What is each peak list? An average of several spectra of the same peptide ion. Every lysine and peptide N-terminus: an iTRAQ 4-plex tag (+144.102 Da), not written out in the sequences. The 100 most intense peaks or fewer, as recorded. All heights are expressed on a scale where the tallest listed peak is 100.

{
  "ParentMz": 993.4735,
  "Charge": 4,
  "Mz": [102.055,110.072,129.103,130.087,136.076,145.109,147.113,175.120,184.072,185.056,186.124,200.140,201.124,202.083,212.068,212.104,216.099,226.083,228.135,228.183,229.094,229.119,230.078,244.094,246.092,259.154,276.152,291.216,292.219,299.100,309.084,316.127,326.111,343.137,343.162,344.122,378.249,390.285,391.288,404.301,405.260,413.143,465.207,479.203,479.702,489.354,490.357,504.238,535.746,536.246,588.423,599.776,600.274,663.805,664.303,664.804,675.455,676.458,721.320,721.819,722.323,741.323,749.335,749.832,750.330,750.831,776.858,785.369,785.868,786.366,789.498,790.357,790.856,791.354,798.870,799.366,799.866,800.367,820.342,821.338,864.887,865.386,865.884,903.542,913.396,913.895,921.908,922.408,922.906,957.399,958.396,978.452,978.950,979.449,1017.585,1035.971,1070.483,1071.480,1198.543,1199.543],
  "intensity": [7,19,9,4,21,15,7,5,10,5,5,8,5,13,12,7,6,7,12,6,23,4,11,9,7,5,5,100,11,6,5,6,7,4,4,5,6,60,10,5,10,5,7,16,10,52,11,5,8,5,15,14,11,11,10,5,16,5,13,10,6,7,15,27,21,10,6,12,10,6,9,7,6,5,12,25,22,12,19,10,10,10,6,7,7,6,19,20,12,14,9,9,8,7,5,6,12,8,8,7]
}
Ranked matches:
* MNNNSDHLQQNGVMNLNSNNVENNNNNNSVVVK [confident]
Chemical formula: C153[13C]6H260N54[15N]2O59S2; Share of listed intensity explained: 65%; Backbone bonds with an ion: 17 of 32; Protein match: Aminopeptidase N (M1AAP, O96935); Position in protein: 160-192
Fragment annotation:
* 291.216 = y1
* 390.285 = y2
* 489.354 = y3
* 588.423 = y4
* 675.455 = y5
* 789.498 = y6
* 903.542 = y7
* 1017.585 = y8
* 276.152 = b1
* 504.238 = b3
* 820.342 = b6
* 957.399 = b7
* 479.203 = b7^2
* 1070.483 = b8
* 535.746 = b8^2
* 1198.543 = b9
* 599.776 = b9^2
* 663.805 = b10^2
* 749.335 = b12^2
* 798.870 = b13^2
* 790.357 = b13-NH3^2
* 184.072 = int(NS-H2O)
* 200.140 = int(NL-CO)
* 201.124 = int(VE-CO)
* 202.083 = int(NS)
* 216.099 = int(EN-CO)
* 226.083 = int(EN-H2O)
* 228.135 = int(NL)
* 229.094 = int(NN)
* 229.119 = int(VE)
* 244.094 = int(EN)
* 246.092 = int(MN)
* 316.127 = int(NNS)
* 343.137 = int(NNN)
* 343.162 = int(NVE)
* 102.055 = E immonium
* 110.072 = H immonium
* 145.109 = intact tag
* 292.219 = y1 isotope
* 391.288 = y2 isotope
* 479.702 = b7^2 isotope
* 490.357 = y3 isotope
* 536.246 = b8^2 isotope
* 600.274 = b9^2 isotope
* 664.303 = b10^2 isotope
* 664.804 = b10^2 2nd isotope
* 676.458 = y5 isotope
* 749.832 = b12^2 isotope
* 750.330 = b12^2 2nd isotope
* 750.831 = b12^2 3rd isotope
* 790.856 = b13-NH3^2 isotope
* 791.354 = b13-NH3^2 2nd isotope
* 821.338 = b6 isotope
* 958.396 = b7 isotope
* 1071.480 = b8 isotope
* 1199.543 = b9 isotope

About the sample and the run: Taxon: Plasmodium falciparum. Precursors were fragmented using HCD.